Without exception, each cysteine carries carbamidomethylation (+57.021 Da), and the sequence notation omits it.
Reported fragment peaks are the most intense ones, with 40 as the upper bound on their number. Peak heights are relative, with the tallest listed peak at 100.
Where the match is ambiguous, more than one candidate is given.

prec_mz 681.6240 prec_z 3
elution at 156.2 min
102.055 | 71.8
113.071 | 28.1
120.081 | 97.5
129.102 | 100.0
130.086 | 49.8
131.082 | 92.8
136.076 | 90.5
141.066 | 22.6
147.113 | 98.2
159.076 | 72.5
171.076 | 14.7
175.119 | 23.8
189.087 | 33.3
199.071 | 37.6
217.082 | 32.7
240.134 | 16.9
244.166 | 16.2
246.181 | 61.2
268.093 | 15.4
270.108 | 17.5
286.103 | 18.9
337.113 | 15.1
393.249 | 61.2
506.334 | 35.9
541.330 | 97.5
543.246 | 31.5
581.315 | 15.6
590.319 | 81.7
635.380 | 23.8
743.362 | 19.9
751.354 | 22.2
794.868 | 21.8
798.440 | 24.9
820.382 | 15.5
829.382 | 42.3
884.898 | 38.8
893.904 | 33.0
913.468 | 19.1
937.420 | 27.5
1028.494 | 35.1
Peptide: ASES(ph)SSEEKDDYEIFVK
Confidence: leaning, 80%
Alternative assignments: ASESS(ph)SEEKDDYEIFVK - doubtful, 15%
Localization is not certain.
Source protein: Protein SON (SON, P18583) | Observed mass: 2041.850 Da
Peak identities, assuming the first: y1 = 147.11 | y2 = 246.18 | y3 = 393.25 | y4 = 506.33 | y5 = 635.38 | y6 = 798.44 | y7 = 913.47 | y8 = 1028.49 | y12^2 = 751.35 | y13^2 = 794.87 | b2 = 159.08 | y1-H2O = 129.10 | y1-NH3 = 130.09 | y14-H3PO4^2 = 829.38 | y15-H3PO4^2 = 893.90 | y16-H3PO4^2 = 937.42 | b2-H2O = 141.07 | b3-H2O = 270.11 | a2 = 131.08 | int. SE-CO = 189.09 | int. SE-H2O = 199.07 | int. SE = 217.08 | E immonium = 102.06 | F immonium = 120.08 | Y immonium = 136.08

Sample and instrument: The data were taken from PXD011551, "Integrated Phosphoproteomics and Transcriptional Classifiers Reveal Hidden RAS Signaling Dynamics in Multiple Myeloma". Species: Homo sapiens. Cells lysed in guanidine HCl, trypsin digested, desalted on C18, phosphopeptides enriched by Fe3+-IMAC; nanoLC 3.5 h gradient on C18, Q Exactive Plus, data-dependent HCD, label-free. Recorded for this sample: health: multiple myeloma; strain: MM.1S; extract: phosphopeptide enrichment (Fe3+-IMAC). The sample was digested using trypsin. The peptide ions were fragmented by HCD; the mass spectrometer was Q Exactive Plus.